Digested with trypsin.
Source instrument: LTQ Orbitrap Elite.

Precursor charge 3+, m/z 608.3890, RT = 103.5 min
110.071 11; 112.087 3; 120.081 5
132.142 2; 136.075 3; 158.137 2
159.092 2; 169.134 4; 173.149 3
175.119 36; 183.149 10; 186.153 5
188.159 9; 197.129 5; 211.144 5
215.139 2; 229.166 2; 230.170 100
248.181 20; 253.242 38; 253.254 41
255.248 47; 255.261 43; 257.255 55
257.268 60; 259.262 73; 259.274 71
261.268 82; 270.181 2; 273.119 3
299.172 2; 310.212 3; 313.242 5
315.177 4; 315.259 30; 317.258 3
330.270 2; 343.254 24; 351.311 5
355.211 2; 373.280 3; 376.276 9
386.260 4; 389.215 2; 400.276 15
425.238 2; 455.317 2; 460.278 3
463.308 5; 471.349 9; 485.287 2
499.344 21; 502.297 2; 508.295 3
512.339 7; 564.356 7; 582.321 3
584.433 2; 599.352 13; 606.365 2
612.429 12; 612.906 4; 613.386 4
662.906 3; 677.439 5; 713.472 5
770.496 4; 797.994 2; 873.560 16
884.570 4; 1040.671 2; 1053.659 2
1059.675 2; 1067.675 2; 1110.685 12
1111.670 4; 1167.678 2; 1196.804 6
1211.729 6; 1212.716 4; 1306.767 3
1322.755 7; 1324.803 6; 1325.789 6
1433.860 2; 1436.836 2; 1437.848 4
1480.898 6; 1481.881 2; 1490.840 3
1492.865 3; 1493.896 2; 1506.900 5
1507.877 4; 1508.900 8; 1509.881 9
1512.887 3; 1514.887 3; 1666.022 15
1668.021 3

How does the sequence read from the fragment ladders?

The 3+ precursor ion, m/z 608.3890, has neutral mass 1822.145 Da.

Reading the y ions from the C-terminus, with water plus a proton (19.018) as the start:
y1 175.119: +156.101 = R
y3 389.215: +214.096 = a gap (could be D + V, in either order)
y4 502.297: +113.082 = L/I
y5 599.352: +97.055 = P
y7 1053.659: +454.307 = a gap (could be K(+229.16) + P, in either order)
y8 1110.685: +57.026 = G
y9 1211.729: +101.044 = T
y10 1324.803: +113.074 = L/I
y(n) 1480.898: +156.095 = a gap (could be R, or G + V, in either order)
From the end of the y ladder to the whole peptide (MH+): 342.25 = L/I with the terminal +229.16

Stepping through the b ions from the N-terminus, beginning from a proton (1.007):
b1 343.254: +342.247 = L/I with the terminal +229.16
b2 400.276: +57.022 = G
b3 499.344: +99.068 = V
b4 612.429: +113.085 = L/I
b5 713.472: +101.043 = T
b6 770.496: +57.024 = G

Together the steps give [TMT6plex]-LGVLTG(454.307 Da)PL(214.096 Da)R, with each open stretch written as its mass. L stands for leucine or isoleucine, which have the same mass.

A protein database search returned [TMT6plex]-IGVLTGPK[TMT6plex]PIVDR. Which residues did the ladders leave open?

The gap of 454.307 is PK[TMT6plex], calculated 454.311.
The gap of 214.096 is VD, calculated 214.095.
Its calculated mass is 1822.145 Da, and the precursor gives 1822.145.

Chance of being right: 0.99
Labelled peaks:
| m/z | ion |
|---|---|
| 175.119 | y1+ |
| 389.215 | y3+ |
| 502.297 | y4+ |
| 599.352 | y5+ |
| 1053.659 | y7+ |
| 1110.685 | y8+ |
| 1211.729 | y9+ |
| 606.365 | y9++ |
| 1324.803 | y10+ |
| 662.906 | y10++ |
| 1480.898 | y12+ |
| 343.254 | b1+ |
| 400.276 | b2+ |
| 499.344 | b3+ |
| 612.429 | b4+ |
| 713.472 | b5+ |
| 770.496 | b6+ |
| 612.906 | b8++ |
| 273.119 | y2-NH3+ |
| 582.321 | y5-NH3+ |
| 315.259 | a1+ |
| 471.349 | a3+ |
| 584.433 | a4+ |
| 112.087 | immonium R-NH3 |
| 230.170 | tag ion |